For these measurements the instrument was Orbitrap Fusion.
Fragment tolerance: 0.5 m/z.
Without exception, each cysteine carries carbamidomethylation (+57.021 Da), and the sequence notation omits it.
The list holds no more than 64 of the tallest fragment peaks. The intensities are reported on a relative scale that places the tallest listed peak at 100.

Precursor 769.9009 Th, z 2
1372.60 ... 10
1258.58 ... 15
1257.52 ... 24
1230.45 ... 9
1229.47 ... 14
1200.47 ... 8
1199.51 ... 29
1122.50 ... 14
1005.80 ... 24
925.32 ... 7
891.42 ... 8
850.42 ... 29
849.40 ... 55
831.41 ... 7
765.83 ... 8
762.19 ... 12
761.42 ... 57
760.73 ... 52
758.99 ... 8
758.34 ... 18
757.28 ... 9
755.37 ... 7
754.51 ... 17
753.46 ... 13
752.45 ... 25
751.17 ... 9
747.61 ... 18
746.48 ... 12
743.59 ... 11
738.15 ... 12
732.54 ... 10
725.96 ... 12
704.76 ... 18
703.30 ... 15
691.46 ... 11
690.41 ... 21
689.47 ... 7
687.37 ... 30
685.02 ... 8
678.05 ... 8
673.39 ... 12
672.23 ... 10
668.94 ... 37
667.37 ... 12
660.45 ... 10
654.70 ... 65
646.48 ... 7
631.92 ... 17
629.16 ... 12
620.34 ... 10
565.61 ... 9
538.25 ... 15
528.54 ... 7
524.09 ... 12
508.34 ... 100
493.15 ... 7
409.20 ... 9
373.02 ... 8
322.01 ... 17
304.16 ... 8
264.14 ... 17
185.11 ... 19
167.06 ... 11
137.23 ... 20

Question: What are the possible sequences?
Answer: ALHSDR(+10.01)PPSASQPR(+10.01)
Confidence: almost certain, 99%

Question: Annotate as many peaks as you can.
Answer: 752.45 = y7, 849.40 = y8, 508.34 = y9++, 322.01 = b3, 409.20 = b4, 524.09 = b5, 690.41 = b6, 1257.52 = b12, 264.14 = y2-H2O, 831.41 = y8-H2O, 1199.51 = y11-H2O, 304.16 = b3-H2O, 672.23 = b6-H2O, 673.39 = b6-NH3, 167.06 = b2-H2O or y1-H2O, 185.11 = y1 or b2, 668.94 = y12-H2O++ or b13-H2O++, 760.73 = p-H2O++, 691.46 = b6 isotope, 753.46 = y7 isotope, 850.42 = y8 isotope, 1200.47 = y11-H2O isotope, 1258.58 = b12 isotope

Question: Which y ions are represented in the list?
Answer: y7, y8 and y9.